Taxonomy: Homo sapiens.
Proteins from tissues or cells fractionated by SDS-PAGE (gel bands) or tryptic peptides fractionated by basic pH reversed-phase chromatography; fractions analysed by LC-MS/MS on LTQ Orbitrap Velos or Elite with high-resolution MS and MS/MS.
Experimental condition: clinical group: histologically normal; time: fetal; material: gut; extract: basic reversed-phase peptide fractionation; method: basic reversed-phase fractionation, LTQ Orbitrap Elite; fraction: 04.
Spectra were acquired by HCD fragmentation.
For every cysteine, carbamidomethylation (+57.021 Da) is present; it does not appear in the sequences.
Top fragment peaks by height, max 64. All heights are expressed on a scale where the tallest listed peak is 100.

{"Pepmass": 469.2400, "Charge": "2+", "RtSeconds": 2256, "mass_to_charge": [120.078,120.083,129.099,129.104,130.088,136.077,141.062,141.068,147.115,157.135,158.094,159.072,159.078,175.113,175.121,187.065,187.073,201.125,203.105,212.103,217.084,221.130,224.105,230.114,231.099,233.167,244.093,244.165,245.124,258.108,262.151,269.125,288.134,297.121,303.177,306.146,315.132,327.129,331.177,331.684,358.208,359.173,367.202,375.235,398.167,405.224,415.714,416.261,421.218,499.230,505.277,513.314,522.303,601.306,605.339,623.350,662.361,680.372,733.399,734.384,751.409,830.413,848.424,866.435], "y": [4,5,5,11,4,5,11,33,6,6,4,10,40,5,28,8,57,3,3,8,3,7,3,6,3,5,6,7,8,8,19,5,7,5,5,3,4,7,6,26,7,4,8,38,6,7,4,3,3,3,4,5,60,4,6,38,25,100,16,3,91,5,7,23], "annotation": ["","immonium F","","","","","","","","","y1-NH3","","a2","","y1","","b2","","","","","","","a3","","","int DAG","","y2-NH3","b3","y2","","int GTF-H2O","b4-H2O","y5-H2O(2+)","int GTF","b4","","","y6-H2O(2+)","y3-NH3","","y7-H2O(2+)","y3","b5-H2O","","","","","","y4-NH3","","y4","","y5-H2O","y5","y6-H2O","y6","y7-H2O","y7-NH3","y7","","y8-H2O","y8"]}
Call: ADAGTFLSR
Confidence in the match: 99%
Modifications: none | Formula: C40H64N12O14 | Monoisotopic mass: 936.4665 Da | Share of listed intensity explained: 76% | Protein match: Endophilin-B1 (SH3GLB1, Q9Y371) | Position in protein: 13-21 | Species: Homo sapiens | Measured neutral mass: 936.465 Da